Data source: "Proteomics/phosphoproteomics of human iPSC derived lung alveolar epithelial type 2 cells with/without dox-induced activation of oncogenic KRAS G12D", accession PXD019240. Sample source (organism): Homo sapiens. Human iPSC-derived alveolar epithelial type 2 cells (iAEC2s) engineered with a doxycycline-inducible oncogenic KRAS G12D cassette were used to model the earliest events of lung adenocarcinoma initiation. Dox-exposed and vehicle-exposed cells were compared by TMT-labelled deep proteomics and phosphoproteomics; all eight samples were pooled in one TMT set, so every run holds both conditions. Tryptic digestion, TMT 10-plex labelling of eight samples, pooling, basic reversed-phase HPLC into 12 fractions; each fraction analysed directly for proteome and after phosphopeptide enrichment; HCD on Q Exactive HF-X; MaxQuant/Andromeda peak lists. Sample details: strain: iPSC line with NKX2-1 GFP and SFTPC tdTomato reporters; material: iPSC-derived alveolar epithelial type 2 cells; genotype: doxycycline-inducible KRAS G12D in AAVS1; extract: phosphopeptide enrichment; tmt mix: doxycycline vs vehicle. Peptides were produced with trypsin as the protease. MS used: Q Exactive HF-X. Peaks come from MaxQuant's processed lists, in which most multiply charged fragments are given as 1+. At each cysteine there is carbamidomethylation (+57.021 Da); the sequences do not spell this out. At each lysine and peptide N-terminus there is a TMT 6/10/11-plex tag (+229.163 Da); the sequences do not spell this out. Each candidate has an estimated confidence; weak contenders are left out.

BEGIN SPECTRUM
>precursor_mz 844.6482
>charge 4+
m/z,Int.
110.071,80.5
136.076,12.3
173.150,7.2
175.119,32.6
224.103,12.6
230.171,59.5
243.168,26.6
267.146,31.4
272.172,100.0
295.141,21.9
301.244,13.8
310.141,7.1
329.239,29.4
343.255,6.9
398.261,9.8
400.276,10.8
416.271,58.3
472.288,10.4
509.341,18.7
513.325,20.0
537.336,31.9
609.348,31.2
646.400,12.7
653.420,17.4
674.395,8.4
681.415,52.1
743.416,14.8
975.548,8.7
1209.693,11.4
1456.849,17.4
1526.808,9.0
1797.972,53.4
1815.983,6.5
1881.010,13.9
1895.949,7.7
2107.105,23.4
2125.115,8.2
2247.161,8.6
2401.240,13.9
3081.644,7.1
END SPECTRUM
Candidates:
* VSPPAPGS[+79.9663]APET[+79.9663]PEDKSKPCGS[+79.9663]PR [0.80]
* VSPPAPGS[+79.9663]APET[+79.9663]PEDKS[+79.9663]KPCGSPR [0.05]
Source protein: Unconventional myosin-IXb (MYO9B, Q13459)
Identified fragments for the leading candidate: 175.119: y1, 230.171: cleaved tag, 272.172: y2, 301.244: a1, 329.239: b1, 398.261: b2-H2O, 416.271: b2, 513.325: b3, 653.420: a5, 681.415: b5, 975.548: b9-H3PO4, 1456.849: y9-H3PO4, 1797.972: y12-H3PO4, 1895.949: y12